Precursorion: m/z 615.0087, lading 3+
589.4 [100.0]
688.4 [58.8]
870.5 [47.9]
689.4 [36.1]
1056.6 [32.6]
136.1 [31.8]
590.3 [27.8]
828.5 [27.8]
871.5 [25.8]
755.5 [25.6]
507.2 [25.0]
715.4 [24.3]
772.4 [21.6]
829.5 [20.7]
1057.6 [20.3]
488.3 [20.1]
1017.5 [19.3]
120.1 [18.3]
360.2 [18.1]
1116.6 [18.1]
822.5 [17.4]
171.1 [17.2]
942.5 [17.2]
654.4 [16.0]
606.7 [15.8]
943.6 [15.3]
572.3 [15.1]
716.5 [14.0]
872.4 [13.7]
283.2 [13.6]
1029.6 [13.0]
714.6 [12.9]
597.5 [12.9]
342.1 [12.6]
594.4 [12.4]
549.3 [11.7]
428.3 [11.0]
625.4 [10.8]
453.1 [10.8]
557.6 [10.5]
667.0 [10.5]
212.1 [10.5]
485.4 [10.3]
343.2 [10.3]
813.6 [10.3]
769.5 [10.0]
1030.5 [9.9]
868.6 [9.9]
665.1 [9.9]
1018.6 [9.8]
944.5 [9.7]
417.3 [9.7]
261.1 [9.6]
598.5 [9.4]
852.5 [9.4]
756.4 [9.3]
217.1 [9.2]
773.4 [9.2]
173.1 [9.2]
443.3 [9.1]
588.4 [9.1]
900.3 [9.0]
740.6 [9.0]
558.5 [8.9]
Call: YPNLQVIGGNVVTAAQAK
Confidence in the match: almost certain, 99%
Formula: C82H135N23O25 | Error: +2.3 ppm | Matched intensity: 39% | Bonds covered: 9 of 17 | Neutral mass: 1842.004 Da
Peak assignments: 589.4 = y6+, 688.4 = y7+, 1056.6 = b10+, 136.1 = imm(Y), 590.3 = y6+ isotope, 828.5 = b7+, 715.4 = b6+, 1057.6 = b10+ isotope, 488.3 = y5+ or b4+, 942.5 = b9+, 572.3 = y6-NH3+, 716.5 = b6+ isotope, 813.6 = b16++, 769.5 = y8-H2O+, 417.3 = y4+, 261.1 = b2+, 740.6 = b15-H2O++

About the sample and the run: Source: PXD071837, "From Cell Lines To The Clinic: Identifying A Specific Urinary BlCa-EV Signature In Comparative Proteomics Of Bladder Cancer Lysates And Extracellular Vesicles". The sample originates from Homo sapiens. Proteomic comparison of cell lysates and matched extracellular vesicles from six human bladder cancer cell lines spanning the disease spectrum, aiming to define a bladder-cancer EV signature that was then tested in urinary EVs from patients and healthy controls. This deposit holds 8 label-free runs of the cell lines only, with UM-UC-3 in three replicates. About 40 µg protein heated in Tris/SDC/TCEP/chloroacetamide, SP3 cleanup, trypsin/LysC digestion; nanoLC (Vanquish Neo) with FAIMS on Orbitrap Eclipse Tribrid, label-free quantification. Proteolysis: trypsin. Acquisition: HCD on Orbitrap Eclipse. Expect fragment mass errors of up to 0.5 m/z.